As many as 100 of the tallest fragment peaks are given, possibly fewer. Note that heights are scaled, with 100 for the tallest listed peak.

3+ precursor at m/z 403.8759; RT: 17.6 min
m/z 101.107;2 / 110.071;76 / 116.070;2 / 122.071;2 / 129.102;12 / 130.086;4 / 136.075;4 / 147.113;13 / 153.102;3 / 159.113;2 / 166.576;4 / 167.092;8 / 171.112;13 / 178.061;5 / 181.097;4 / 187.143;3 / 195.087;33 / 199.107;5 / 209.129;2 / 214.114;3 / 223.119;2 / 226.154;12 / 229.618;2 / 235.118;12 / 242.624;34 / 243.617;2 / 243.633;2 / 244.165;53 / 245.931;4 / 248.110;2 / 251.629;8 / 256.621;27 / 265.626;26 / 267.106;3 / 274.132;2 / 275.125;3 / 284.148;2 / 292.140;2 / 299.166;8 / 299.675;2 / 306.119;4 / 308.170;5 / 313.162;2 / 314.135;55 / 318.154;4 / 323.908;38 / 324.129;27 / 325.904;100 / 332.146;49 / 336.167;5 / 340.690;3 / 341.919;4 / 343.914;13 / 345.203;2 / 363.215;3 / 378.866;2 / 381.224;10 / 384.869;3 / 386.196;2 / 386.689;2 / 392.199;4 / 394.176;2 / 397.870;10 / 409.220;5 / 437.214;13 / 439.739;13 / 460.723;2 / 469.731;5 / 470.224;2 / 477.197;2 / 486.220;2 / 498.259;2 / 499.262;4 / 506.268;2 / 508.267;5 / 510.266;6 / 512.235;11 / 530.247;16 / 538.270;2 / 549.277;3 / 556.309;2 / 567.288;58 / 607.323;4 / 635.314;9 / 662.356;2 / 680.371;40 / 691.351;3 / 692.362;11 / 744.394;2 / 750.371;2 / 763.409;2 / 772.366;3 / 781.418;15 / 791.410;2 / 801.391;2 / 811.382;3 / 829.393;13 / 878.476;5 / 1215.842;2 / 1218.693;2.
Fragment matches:
101.11 imm(K)
110.07 imm(H)
129.10 y1-H2O
130.09 y1-NH3
147.11 y1
166.58 b3++
167.09 a2
171.11 internal-LG
181.10 internal-PT-H2O
195.09 b2
199.11 internal-PT
226.15 y2-H2O
235.12 internal-HP
244.17 y2
256.62 b5-H2O++
265.63 b5++
267.11 internal-EH
275.13 internal-HH
284.15 y5++
306.12 internal-GEH-H2O
313.16 b6-H2O++
314.14 b3-H2O
318.15 internal-HPT-H2O
324.13 internal-GEH
332.15 b3
336.17 internal-HPT
340.69 y6++
363.22 y3-H2O
381.22 y3
384.87 y10+++
397.87 precursor-H2O+++
437.21 internal-LGEH
439.74 y8++
498.26 internal-PTLGE
499.26 y9-H2O++
508.27 y9++
510.27 y4
512.24 b5-H2O
530.25 b5
549.28 y5-H2O
567.29 y5
635.31 internal-PTLGEH
662.36 y6-H2O
680.37 y6
763.41 y7-H2O
781.42 y7
811.38 b8-H2O
829.39 b8
878.48 y8
Proposed sequence: GHHPTLGEHPK
Chance of being right: 99%
Mods: none
Calculated monoisotopic mass: 1208.6051 Da
Intensity explained: 68%
Organism: Homo sapiens
Residues the ladder does not order: none

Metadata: The biological material was derived from Homo sapiens. Protein cleavage by trypsin. Fragmentation method: HCD.